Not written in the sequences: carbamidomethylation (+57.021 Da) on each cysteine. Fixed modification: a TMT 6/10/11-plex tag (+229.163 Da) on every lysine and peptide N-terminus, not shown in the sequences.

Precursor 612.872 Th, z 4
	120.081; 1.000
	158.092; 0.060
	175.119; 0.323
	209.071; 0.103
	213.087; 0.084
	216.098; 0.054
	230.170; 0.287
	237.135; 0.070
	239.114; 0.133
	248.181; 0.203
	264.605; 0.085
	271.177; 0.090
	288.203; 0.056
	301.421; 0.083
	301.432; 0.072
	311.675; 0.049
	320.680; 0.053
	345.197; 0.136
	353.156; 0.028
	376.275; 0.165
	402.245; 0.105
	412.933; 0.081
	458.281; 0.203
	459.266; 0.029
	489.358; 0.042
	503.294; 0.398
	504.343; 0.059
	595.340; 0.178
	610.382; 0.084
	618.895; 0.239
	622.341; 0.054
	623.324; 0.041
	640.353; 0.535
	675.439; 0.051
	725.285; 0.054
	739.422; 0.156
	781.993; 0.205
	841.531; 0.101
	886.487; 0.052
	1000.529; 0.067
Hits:
1. KAPIRPDIVNFVHTNLR - 0.99
Modified residues: only the fixed ones
Formula: C106[13C]8H188N30[15N]2O27
Calculated mass: 2447.4531 Da
Share of listed intensity explained: 75%
Bonds covered: 10 of 16
Protein: Large ribosomal subunit protein uL4 (Rpl4, Q9D8E6)
Organism: Mus musculus
Observed mass: 2447.459 Da
Order not shown by the fragments: K1-D7
Assigned peaks: 120.081 = imm. F; 640.353 = y_5; 503.294 = y_4; 175.119 = y_1; 230.170 = tag ion; 618.895 = b_7++; 781.993 = b_10++; 739.422 = y_6; 239.114 = internal HT; 402.245 = y_3; 271.177 = y_2-NH3; 213.087 = internal PD; 610.382 = b_7-NH3++; 412.933 = b_7+++; 237.135 = internal VH; 1000.529 = y_8; 158.092 = y_1-NH3; 504.343 = b_5-NH3++; 288.203 = y_2; 216.098 = internal TN; 622.341 = y_5-H2O; 320.680 = y_5++; 886.487 = y_7; 675.439 = b_8++; 311.675 = y_5-H2O++; 623.324 = y_5-NH3; 353.156 = internal HTN

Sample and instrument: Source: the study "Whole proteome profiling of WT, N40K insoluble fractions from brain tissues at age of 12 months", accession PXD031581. The sample was prepared from Mus musculus. Conditions of this sample: run type: fraction series; material: hippocampus; time: 12 months of age; extract: RIPA-insoluble fraction (8 M urea, 2% SDS); tmt mix: wild type and N40K transgenic; fraction: 33. The protease used was trypsin. The spectra come from Q Exactive HF, and fragmentation was by HCD.